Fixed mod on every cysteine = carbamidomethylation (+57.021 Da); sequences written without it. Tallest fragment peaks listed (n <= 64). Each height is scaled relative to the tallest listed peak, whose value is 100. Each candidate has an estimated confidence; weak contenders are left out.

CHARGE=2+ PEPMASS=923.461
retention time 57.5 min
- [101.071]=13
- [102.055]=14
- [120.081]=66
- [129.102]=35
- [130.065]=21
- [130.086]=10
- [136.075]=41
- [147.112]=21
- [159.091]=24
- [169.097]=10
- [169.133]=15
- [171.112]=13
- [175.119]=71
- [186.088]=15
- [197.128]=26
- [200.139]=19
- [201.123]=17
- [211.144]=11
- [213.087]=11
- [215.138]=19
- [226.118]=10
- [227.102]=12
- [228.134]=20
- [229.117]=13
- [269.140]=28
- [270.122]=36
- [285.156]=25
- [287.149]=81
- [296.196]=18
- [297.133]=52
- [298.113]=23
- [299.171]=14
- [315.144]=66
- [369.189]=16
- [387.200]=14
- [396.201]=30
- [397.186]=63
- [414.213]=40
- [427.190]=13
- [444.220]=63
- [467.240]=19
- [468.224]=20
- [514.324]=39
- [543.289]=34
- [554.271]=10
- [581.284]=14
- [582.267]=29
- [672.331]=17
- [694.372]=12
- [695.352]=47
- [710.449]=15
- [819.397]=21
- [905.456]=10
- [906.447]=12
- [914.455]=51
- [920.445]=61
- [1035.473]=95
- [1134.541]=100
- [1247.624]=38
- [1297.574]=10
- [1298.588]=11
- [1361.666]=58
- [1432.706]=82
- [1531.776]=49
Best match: QWVANLVDTFEVGPDR, confident, 99%
Mods: none | Formula: C83H124N22O26 | Monoisotopic mass: 1844.9057 Da | Matched intensity: 78% | Backbone bonds with an ion: 13 of 15 | Protein match: Collagen alpha-1(XXII) chain (COL22A1, Q8NFW1) | Order not shown by the fragments: Q1-W2, P14-D15
Assignments:
1134.541 y10
1035.473 y9
1432.706 y13
287.149 a2
175.119 y1
120.081 Imm-F
315.144 b2
444.220 y4
397.186 b3-NH3
920.445 y8
1361.666 y12
297.133 b2-H2O
914.455 parent-H2O^2
1531.776 y14
695.352 b6-NH3
414.213 b3
1247.624 y11
543.289 y5
396.201 b3-H2O
582.267 b5-NH3
285.156 VAN internal
159.091 Imm-W
819.397 y7
228.134 NL internal
468.224 b4-NH3
200.139 NL-CO internal
467.240 b4-H2O
672.331 y6
201.123 EV-CO internal
369.189 y3-H2O
186.088 AN internal
581.284 b5-H2O
102.055 Imm-E
299.171 ANL internal
387.200 y3
427.190 y4-NH3
101.071 a1
171.112 VA internal
229.117 EV internal
694.372 b6-H2O
213.087 PD internal

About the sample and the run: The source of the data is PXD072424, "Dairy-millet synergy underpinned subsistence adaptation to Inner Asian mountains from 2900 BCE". Organism: Homo sapiens. Recorded for this sample: material: dental calculus; extract: EDTA demineralization, FASP tryptic digest. Peptides were generated by digestion with trypsin. Spectrometer: Q Exactive HF.